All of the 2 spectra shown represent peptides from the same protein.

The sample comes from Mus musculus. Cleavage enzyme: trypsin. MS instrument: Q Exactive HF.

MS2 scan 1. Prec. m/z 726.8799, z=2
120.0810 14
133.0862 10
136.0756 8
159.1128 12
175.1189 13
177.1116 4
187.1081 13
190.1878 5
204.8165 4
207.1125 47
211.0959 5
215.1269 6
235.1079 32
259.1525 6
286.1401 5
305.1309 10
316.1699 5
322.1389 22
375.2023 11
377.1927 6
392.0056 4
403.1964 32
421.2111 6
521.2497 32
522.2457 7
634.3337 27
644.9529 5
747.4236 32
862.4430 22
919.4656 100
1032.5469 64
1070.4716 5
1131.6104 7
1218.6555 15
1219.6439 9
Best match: SFSVLGDILGSAMR
ID confidence: confident, 99%
Identified fragments: imm. F (120.0810); internal SV-CO (159.1128); y1 (175.1189); internal SV (187.1081); a2 (207.1125); b2 (235.1079); internal LGD (286.1401); b3 (322.1389); y3 (377.1927); b4-H2O (403.1964); b4 (421.2111); y5 (521.2497); y6 (634.3337); y7 (747.4236); y8 (862.4430); y9 (919.4656); y10 (1032.5469); y11 (1131.6104); y12 (1218.6555)

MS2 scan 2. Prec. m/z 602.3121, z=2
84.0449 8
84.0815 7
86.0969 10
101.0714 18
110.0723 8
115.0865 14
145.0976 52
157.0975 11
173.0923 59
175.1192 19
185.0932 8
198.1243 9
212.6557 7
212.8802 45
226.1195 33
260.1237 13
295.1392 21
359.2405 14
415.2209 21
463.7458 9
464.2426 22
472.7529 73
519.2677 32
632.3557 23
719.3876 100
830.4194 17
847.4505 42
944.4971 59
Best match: TASPQSLC[Carbamidomethyl]ALR
ID confidence: confident, 99%
Identified fragments: imm. Q-NH3 (84.0449); imm. L/I (86.0969); imm. Q (101.0714); a2 (145.0976); internal SP-CO (157.0975); b2 (173.0923); y1 (175.1192); internal SP (185.0932); internal PQ-CO (198.1243); internal PQ (226.1195); b3 (260.1237); y3 (359.2405); y7-H2O++ (415.2209); y8-H2O++ (463.7458); y8-NH3++ (464.2426); y8++ (472.7529); y4 (519.2677); y5 (632.3557); y6 (719.3876); y7-NH3 (830.4194); y7 (847.4505); y8 (944.4971)

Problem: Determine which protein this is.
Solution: Alpha-2-macroglobulin (A2M, Q7SIH1, Bos taurus).